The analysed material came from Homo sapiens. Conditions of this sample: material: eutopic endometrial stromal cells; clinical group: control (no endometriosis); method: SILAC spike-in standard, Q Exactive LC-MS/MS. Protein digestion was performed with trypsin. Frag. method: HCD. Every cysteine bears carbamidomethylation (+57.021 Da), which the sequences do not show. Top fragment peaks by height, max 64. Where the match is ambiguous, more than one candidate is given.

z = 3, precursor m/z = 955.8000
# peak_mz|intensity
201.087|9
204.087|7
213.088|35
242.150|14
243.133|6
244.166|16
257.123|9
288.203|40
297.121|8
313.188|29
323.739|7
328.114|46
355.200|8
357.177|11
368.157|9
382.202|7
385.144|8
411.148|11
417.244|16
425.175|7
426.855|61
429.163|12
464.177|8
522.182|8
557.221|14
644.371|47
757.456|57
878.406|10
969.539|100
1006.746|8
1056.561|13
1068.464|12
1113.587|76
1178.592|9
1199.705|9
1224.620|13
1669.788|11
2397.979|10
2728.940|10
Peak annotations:
* 969.54 = y9
* 1113.59 = y11
* 757.46 = y7
* 644.37 = y6
* 328.11 = int. PDD
* 288.20 = y2
* 213.09 = int. PD
* 313.19 = b3
* 417.24 = y3
* 557.22 = int. PDDTQ
* 242.15 = int. LQ
* 1224.62 = y12-NH3
* 1056.56 = y10
* 429.16 = int. PDDT
* 1669.79 = y16
* 357.18 = int. DLGA
* 1178.59 = b12-H2O
* 257.12 = int. QAG
* 243.13 = int. LE
Call: ALQAGQLEN(+0.98)QAAPDDTQGSPDLGAVELR (prob. 35%); else ALQAGQLENQ(+0.98)AAPDDTQGSPDLGAVELR (prob. 20%); else ALQAGQ(+0.98)LENQAAPDDTQGSPDLGAVELR (prob. 20%); else ALQAGQLENQAAPDDTQGSPDLGAVELR isolated at M+1 (prob. 5%); else something unlisted (prob. 20%)
Species: Homo sapiens